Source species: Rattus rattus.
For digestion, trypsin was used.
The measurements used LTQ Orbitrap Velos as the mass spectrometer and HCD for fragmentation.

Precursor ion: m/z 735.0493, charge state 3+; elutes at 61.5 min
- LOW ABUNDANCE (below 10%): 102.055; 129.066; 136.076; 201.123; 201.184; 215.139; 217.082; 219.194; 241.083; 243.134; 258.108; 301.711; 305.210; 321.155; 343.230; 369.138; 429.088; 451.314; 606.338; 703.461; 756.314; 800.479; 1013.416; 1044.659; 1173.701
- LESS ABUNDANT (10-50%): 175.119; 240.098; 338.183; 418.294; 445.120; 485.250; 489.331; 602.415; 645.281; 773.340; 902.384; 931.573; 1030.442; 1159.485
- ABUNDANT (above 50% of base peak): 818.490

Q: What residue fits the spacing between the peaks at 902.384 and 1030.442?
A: Gap of 128.058 observed, consistent with residue mass 128.059 for glutamine (Q).

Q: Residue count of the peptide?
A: A total of 15 residues.

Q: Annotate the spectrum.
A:
y1 +R 175.119
y2 +Y 338.183
y3 +F 485.250
y4 +C(+57.02) 645.281
y5 +Q 773.340
y6 +E 902.384
y7 +Q 1030.442
y8 +E 1159.485
b1 +(+304.21)-L 418.294
b2 +A 489.331
b3 +L 602.415
b4 +T 703.461
b5 +D 818.490
b6 +I 931.573
b7 +L 1044.659
b8 +E 1173.701
y2-NH3 321.155
y5-NH3 756.314
y7-NH3 1013.416
b5-H2O 800.479
int(LT) 215.139
int(TD) 217.082
int(EQ-H2O) 240.098
int(LE) 243.134
int(EQ) 258.108
imm. E 102.055
imm. Y 136.076
tag ion 305.210

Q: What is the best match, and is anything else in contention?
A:
- (+304.21)-LALTDILEQEQC(+57.02)FYR (confidence 99%)